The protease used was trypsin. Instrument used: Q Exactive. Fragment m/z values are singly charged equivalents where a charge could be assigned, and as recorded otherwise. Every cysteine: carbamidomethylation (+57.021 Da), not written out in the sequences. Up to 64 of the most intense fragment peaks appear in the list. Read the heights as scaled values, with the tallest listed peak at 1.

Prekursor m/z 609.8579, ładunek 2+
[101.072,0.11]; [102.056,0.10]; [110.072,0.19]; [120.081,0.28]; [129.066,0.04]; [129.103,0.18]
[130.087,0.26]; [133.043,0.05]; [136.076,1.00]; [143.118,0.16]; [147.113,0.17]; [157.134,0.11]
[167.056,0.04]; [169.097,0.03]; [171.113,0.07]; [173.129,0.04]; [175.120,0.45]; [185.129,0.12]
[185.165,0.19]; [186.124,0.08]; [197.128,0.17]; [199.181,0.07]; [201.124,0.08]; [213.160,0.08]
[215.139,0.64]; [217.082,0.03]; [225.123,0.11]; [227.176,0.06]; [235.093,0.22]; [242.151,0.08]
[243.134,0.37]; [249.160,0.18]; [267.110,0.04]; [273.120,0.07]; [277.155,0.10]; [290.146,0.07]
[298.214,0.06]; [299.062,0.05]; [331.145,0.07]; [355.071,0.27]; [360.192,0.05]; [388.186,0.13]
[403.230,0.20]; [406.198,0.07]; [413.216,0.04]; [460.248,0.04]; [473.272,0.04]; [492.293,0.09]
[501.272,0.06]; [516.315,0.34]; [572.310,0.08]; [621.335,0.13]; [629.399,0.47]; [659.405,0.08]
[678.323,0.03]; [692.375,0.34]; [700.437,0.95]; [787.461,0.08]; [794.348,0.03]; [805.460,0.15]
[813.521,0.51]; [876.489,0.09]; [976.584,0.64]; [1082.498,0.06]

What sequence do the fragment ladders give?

From precursor m/z 609.8579 and charge 2+, the neutral mass comes to 1217.701 Da.

From the C-terminus, the y series, with water plus one proton (19.018) as its origin:
y1 175.120: +156.102 = R
y2 290.146: +115.026 = D
y3 403.230: +113.084 = L/I
y4 516.315: +113.085 = L/I
y5 629.399: +113.084 = L/I
y6 700.437: +71.038 = A
y7 813.521: +113.084 = L/I
y8 976.584: +163.063 = Y
Last y ion to whole peptide (MH+): 242.12 = a gap that may be E + L/I, or K + N (this step gives no order)

b ladder (N-terminus first), start = proton (1.007):
b2 243.134: +242.127 = a gap that may be E + L/I, or K + N (this step gives no order)
b3 406.198: +163.064 = Y

What the steps support is <gap 242.127>YLALLLDR; they leave the rest open. Mass does not tell L from I, so L stands for either.

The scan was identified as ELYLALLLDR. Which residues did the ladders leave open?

EL accounts for the 242.127 gap (calc. 242.127).
Calculated mass 1217.702 Da; observed 1217.701 Da.

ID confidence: 0.99
Assignments: 175.12: y1 +R | 290.15: y2 +D | 403.23: y3 +L | 516.32: y4 +L | 629.40: y5 +L | 700.44: y6 +A | 813.52: y7 +L | 976.58: y8 +Y | 243.13: b2 +EL | 406.20: b3 +Y | 273.12: y2-NH3 | 225.12: b2-H2O | 388.19: b3-H2O | 501.27: b4-H2O | 572.31: b5-H2O | 102.06: a1 | 215.14: a2 | 157.13: LA-CO internal | 185.13: LA internal | 199.18: LL-CO internal | 227.18: LL internal | 249.16: LY-CO internal | 277.16: LY internal | 298.21: LAL internal | 136.08: imm Y